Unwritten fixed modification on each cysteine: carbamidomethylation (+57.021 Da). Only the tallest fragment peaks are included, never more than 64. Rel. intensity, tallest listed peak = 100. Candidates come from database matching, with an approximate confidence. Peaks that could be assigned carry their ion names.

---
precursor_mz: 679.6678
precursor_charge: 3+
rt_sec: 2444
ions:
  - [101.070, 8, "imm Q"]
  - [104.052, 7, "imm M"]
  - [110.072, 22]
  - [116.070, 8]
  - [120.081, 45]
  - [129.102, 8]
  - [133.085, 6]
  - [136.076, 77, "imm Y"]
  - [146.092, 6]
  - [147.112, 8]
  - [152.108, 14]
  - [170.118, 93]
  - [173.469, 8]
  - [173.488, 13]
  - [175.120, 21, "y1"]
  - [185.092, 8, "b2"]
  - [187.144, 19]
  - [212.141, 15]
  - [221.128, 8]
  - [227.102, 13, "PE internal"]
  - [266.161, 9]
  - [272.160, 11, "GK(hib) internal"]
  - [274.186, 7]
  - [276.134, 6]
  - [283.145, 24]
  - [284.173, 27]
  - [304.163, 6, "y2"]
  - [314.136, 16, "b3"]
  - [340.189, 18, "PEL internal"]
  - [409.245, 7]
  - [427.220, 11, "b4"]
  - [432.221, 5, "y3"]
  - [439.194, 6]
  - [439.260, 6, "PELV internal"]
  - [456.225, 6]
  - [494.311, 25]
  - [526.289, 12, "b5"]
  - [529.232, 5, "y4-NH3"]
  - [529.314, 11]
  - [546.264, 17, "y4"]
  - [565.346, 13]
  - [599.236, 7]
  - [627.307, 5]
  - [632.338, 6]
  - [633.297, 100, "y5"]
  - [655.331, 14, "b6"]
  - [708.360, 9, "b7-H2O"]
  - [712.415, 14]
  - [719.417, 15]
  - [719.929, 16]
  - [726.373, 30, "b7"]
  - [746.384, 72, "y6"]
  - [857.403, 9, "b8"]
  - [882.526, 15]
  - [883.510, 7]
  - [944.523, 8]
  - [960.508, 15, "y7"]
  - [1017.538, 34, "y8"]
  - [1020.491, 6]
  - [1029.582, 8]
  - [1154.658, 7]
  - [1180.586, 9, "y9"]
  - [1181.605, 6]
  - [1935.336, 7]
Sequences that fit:
* SPELVEAMYGK(hib)LSNQER (90%)
Mods: hydroxyisobutyrylation on K11 | Chemical formula: C87H141N23O31S | Monoisotopic mass: 2035.9885 Da | Neutral mass: 2035.982 Da | Stretches of unproven order: S1-P2

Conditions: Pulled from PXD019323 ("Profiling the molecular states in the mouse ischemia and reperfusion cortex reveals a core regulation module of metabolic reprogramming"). The specimen is from Mus musculus. The digest was prepared with trypsin. The instrument in this experiment was Q Exactive Plus; ions were fragmented by HCD.